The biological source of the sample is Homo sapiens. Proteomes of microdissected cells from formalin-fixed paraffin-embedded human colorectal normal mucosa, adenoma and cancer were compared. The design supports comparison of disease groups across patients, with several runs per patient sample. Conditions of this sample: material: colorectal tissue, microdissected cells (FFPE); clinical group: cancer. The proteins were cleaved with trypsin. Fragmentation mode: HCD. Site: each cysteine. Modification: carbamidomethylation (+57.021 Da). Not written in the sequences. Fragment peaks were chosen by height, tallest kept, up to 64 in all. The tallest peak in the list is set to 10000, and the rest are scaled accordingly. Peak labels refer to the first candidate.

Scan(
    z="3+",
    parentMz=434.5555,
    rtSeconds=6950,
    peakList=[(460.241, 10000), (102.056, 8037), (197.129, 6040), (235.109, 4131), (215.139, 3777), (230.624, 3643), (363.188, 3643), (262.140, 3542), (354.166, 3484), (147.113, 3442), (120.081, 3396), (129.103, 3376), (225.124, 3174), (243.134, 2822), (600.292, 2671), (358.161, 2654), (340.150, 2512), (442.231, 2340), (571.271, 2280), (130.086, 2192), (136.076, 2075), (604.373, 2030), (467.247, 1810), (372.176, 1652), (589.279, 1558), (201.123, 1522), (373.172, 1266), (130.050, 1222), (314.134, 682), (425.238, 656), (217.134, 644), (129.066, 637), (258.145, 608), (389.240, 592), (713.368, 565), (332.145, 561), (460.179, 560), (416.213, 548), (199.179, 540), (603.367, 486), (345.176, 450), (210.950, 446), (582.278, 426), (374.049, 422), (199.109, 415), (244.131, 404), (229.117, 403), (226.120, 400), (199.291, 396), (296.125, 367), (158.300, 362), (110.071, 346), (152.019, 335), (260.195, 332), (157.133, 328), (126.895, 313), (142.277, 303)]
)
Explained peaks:
147.113 y1 +K
262.140 y2 +D
363.188 y3 +T
460.241 y4 +P
230.624 y4²⁺
589.279 y5 +E
243.134 b2 +EI
372.176 b3 +E
600.292 b5 +ID
713.368 b6 +I
129.103 y1-H2O
130.086 y1-NH3
244.131 y2-H2O
345.176 y3-H2O
442.231 y4-H2O
571.271 y5-H2O
225.124 b2-H2O
354.166 b3-H2O
467.247 b4-H2O
582.278 b5-H2O
102.056 a1
215.139 a2
199.109 PT internal
201.123 ID-CO internal
229.117 ID internal
296.125 PTD-H2O internal
314.134 PTD internal
340.150 EID-H2O internal
358.161 EID internal
Possible identities:
  EIEIDIEPTDK - almost certain, 99%
Formula: C56H92N12O23
Calculated mass: 1300.6398 Da
Matched intensity: 71%
Source protein: Ubiquitin-like protein NEDD8 (NEDD8, Q15843)
Taxon: Homo sapiens